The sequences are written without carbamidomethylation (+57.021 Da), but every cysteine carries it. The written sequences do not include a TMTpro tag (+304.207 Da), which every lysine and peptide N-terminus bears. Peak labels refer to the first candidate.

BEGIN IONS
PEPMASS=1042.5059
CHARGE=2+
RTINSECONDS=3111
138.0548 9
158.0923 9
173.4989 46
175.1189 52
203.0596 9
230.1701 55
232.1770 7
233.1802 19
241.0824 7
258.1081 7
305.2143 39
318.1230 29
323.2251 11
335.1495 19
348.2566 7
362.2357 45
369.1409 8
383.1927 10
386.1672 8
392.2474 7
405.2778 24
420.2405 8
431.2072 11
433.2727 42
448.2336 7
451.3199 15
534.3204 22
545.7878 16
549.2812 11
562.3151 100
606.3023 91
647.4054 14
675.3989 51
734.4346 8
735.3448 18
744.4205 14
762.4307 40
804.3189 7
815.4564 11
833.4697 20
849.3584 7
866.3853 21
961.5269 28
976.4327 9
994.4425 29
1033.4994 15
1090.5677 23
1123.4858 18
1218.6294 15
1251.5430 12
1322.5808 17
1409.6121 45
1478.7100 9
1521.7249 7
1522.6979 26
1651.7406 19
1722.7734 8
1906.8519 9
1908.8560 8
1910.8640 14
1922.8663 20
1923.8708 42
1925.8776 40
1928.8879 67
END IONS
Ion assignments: y1 +R at 175.1189, y2 +C at 335.1495, y3 +L at 448.2336, y4 +T at 549.2812, y5 +G at 606.3023, y6 +E at 735.3448, y7 +M at 866.3853, y8 +Q at 994.4425, y9 +E at 1123.4858, y10 +Q at 1251.5430, y11 +A at 1322.5808, y12 +S at 1409.6121, y13 +L at 1522.6979, y14 +E at 1651.7406, y15 +A at 1722.7734, b1 +G at 362.2357, b2 +A at 433.2727, b3 +E at 562.3151, b4 +L at 675.3989, b5 +S at 762.4307, b6 +A at 833.4697, b7 +Q at 961.5269, b8 +E at 1090.5677, b9 +Q at 1218.6294, b11 +ME at 1478.7100, y1-NH3 at 158.0923, y2-NH3 at 318.1230, y3-NH3 at 431.2072, y7-NH3 at 849.3584, y8-H2O at 976.4327, b5-H2O at 744.4205, b6-H2O at 815.4564, a2 at 405.2778, a3 at 534.3204, a4 at 647.4054, a5 at 734.4346, prec-H2O++ at 1033.4994, internal QE at 258.1081, internal QEQ at 386.1672, intact tag at 305.2143
Sequences that fit:
1) GAELSAQEQMEGTLCR (prob. 99%)
Mods: only the fixed ones; Molecular formula: C78[13C]7H143N23[15N]2O31S2; Mass error: -1.3 ppm; Intensity explained: 69%; Cleavages seen: 15 of 15; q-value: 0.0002; Source protein: Spectrin beta chain, non-erythrocytic 2 (Sptbn2, Q9QWN8); Species: Rattus norvegicus; Observed mass: 2082.997 Da; Order taken from the database: none

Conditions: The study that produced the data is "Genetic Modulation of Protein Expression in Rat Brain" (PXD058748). Sample organism: Rattus norvegicus. The digesting enzyme was trypsin. Instrument and fragmentation method: Orbitrap Fusion, HCD.